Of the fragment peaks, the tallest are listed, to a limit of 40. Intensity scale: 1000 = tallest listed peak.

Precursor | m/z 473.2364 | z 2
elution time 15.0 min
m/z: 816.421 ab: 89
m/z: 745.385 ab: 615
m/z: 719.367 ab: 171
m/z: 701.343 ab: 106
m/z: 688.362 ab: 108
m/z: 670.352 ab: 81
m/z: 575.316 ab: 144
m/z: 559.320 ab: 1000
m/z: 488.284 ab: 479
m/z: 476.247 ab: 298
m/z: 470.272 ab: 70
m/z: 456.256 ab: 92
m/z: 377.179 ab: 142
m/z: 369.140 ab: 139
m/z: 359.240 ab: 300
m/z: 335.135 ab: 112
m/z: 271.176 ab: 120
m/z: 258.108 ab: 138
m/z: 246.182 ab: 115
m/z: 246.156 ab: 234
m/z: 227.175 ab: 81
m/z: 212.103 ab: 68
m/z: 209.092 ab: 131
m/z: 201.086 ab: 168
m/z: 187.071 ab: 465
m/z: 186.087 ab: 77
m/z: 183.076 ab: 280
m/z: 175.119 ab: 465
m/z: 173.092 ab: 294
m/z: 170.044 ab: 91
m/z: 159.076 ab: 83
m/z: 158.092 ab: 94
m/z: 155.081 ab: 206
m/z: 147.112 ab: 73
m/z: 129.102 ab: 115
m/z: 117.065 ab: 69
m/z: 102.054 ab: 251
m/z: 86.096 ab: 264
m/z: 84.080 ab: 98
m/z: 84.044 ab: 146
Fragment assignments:
- 175.119: y1+
- 246.156: y2+
- 359.240: y3+
- 488.284: y4+
- 559.320: y5+
- 688.362: y6+
- 745.385: y7+
- 816.421: y8+
- 201.086: b2+
- 258.108: b3+
- 158.092: y1-NH3+
- 470.272: y4-H2O+
- 670.352: y6-H2O+
- 183.076: b2-H2O+
- 369.140: b4-H2O+
- 102.054: a1+
- 173.092: a2+
- 159.076: internal-GE-CO
- 187.071: internal-GE
- 84.044: immonium E-H2O
- 86.096: immonium L/I
Interpretation: EAGEAEIAR
Confidence in the match: secure, 99%
Other candidates: none
Modified residues: none | Chemical formula: C38H64N12O16 | Mass error: +2.0 ppm | Explained intensity: 71% | Cleavages seen: 8 of 8 | Order not shown by the fragments: none

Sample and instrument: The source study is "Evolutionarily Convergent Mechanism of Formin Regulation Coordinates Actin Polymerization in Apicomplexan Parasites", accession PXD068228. Organism of origin: Toxoplasma gondii ME49. Recorded for this sample: strain: ME49; extract: in-gel tryptic digest. enzyme=trypsin. The instrument used was Orbitrap Eclipse.